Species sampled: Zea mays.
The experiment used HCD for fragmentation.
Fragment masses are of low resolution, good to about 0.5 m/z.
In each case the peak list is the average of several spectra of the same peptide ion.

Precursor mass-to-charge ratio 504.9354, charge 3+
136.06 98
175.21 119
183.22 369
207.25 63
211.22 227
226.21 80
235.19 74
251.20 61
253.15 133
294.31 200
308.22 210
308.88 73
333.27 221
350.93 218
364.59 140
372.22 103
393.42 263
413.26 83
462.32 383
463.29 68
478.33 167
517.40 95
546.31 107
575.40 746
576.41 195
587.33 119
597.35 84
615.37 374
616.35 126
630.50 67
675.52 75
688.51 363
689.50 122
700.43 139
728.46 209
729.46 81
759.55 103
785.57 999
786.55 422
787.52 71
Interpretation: PQHDHLPLIEASR (prob. 99%)
Modifications: none | Elemental formula: C66H105N21O20
Labelled peaks: y(1)+ = 175.21, b(2)+ = 226.21, b(5)++ = 308.22, y(3)+ = 333.27, y(7)++ = 393.42, b(7)++ = 413.26, y(4)+ = 462.32, y(4)+ isotope = 463.29, b(4)+ = 478.33, b(9)-H2O++ = 517.40, y(5)+ = 575.40, y(5)+ isotope = 576.41, a(5)+ = 587.33, b(5)-H2O+ = 597.35, b(5)+ = 615.37, b(5)+ isotope = 616.35, y(6)+ = 688.51, y(6)+ isotope = 689.50, b(6)+ = 728.46, b(6)+ isotope = 729.46, y(7)+ = 785.57, y(7)+ isotope = 786.55